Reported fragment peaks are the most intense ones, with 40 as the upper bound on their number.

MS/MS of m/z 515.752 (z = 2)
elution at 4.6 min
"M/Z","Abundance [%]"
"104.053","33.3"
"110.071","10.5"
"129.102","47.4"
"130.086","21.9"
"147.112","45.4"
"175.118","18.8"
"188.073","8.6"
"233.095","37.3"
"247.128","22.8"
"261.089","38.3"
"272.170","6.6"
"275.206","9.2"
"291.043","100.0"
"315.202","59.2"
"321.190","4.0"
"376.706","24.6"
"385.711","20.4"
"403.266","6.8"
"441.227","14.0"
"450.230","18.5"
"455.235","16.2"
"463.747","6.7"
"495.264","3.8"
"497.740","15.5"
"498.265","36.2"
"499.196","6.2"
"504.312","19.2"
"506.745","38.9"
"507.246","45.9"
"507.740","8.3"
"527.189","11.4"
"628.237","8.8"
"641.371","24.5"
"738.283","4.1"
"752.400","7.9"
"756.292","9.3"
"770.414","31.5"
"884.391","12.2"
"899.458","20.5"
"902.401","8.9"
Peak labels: 147.112 y1 +K, 275.206 y2 +K, 403.266 y3 +Q, 504.312 y4 +T, 641.371 y5 +H, 321.190 y5++, 770.414 y6 +E, 385.711 y6++, 899.458 y7 +E, 450.230 y7++, 261.089 b2 +ME, 527.189 b4 +EH, 628.237 b5 +T, 756.292 b6 +Q, 884.391 b7 +K, 129.102 y1-H2O, 130.086 y1-NH3, 752.400 y6-H2O, 376.706 y6-H2O++, 441.227 y7-H2O++, 738.283 b6-H2O, 233.095 a2, 499.196 a4, 506.745 parent-H2O++, 495.264 HTQK internal, 104.053 imm M, 110.071 imm H, 507.246 parent-H2O++ isotope
Peptide: MEEHTQKK (0.99)
Mods: none
Monoisotopic mass: 1029.4913 Da
Intensity explained: 65%
From protein: Serine/threonine-protein kinase 10 (STK10, O94804)
Observed mass: 1029.489 Da

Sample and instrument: Organism of origin: Homo sapiens. Conditions of this sample: material: cell line; strain: 59M. The proteins were cleaved with trypsin. Fragmentation = HCD.